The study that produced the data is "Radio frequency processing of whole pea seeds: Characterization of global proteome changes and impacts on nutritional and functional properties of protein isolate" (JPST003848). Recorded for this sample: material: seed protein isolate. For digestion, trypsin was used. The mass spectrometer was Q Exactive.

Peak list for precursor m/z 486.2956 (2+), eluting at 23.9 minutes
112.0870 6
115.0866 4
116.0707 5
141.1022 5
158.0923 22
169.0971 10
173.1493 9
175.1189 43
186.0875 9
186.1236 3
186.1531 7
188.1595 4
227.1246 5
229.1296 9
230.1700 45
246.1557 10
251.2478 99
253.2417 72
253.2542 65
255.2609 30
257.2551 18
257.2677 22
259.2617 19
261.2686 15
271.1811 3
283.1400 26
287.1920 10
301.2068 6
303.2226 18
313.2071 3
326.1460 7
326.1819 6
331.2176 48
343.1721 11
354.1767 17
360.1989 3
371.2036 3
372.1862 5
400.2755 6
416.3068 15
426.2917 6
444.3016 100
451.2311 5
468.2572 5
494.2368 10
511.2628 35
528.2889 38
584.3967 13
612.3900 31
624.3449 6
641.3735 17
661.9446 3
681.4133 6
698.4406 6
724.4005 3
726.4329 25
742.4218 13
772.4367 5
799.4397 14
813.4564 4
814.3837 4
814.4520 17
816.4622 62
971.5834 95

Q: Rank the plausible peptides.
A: (tmt)-TLPANAR
How sure: confident
Next best: nothing close

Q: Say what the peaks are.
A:
- b2, 444.3016
- parent, 971.5834
- b1, 331.2176
- intact tag, 230.1700
- y1, 175.1189
- y5, 528.2889
- y5-NH3, 511.2628
- b4, 612.3900
- internal PAN, 283.1400
- b5, 726.4329
- y1-NH3, 158.0923
- a1, 303.2226
- y6, 641.3735
- internal PANA, 354.1767
- a2, 416.3068
- a4, 584.3967
- y3-NH3, 343.1721
- y2, 246.1557
- y2-NH3, 229.1296
- immonium R-NH3, 112.0870
- a5, 698.4406
- b2-H2O, 426.2917
- y6-NH3, 624.3449
- y3, 360.1989

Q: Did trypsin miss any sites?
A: No.

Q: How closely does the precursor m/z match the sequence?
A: Calculated m/z: 486.2954; error: +0.4 ppm.